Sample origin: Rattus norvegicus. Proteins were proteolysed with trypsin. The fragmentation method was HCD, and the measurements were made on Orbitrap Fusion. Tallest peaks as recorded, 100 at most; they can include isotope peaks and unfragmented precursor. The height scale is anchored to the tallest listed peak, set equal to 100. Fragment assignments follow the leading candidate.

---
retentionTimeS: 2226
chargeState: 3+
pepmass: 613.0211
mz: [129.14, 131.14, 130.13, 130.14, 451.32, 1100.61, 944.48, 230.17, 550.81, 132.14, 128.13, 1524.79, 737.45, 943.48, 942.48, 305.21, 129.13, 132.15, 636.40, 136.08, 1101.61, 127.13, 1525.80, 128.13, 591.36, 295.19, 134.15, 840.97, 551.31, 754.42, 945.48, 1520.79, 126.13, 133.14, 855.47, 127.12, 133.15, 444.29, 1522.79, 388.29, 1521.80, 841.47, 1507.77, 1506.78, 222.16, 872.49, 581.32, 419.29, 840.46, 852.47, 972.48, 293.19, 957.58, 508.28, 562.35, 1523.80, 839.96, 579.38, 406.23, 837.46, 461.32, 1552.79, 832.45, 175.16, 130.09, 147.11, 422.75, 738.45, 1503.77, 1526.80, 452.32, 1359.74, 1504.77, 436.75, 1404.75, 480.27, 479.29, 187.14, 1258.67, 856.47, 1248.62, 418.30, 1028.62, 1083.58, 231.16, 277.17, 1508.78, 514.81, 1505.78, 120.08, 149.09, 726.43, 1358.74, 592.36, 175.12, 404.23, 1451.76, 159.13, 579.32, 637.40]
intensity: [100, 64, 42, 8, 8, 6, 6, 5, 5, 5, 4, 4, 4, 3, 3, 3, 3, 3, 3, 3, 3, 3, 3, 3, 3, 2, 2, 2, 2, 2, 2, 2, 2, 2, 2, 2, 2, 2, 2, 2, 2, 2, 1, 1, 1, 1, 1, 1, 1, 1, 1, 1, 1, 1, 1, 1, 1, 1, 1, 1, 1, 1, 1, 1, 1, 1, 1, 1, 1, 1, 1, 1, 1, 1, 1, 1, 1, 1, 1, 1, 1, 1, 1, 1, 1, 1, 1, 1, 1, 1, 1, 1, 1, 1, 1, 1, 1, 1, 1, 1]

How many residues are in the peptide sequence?
The peptide has 10 residues.

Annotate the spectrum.
tag reporter = 129.14, tag reporter = 131.14, tag reporter = 130.13, tag reporter = 130.14, y1 = 451.32, b6 = 1100.61, b6^2 = 550.81, tag reporter = 132.14, tag reporter = 128.13, y4 = 737.45, intact tag = 305.21, tag reporter = 129.13, tag reporter = 132.15, y3 = 636.40, imm. Y = 136.08, b6 isotope = 1101.61, tag reporter = 127.13, tag reporter = 128.13, b2-17 = 591.36, tag reporter = 134.15, b6^2 isotope = 551.31, b3-17 = 754.42, tag reporter = 126.13, tag reporter = 133.14, b4-17 = 855.47, tag reporter = 127.12, tag reporter = 133.15, b4 = 872.49, y5 = 852.47, y2-17 = 562.35, y2 = 579.38, b1 = 461.32, y4 isotope = 738.45, y1 isotope = 452.32, y9-18 isotope = 1359.74, b4^2 = 436.75, b8 = 1258.67, b4-17 isotope = 856.47, b6-17 = 1083.58, b1^2 = 231.16, imm. F = 120.08, y9-18 = 1358.74, b2-17 isotope = 592.36, y3 isotope = 637.40

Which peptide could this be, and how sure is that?
[TMTpro]-RFYTIDTGQK[TMTpro]
Confidence in the match: very high, 99%

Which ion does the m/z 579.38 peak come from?
The ion at m/z 579.38 is y2, corresponding to the last 2 residues (QK), charge 1+.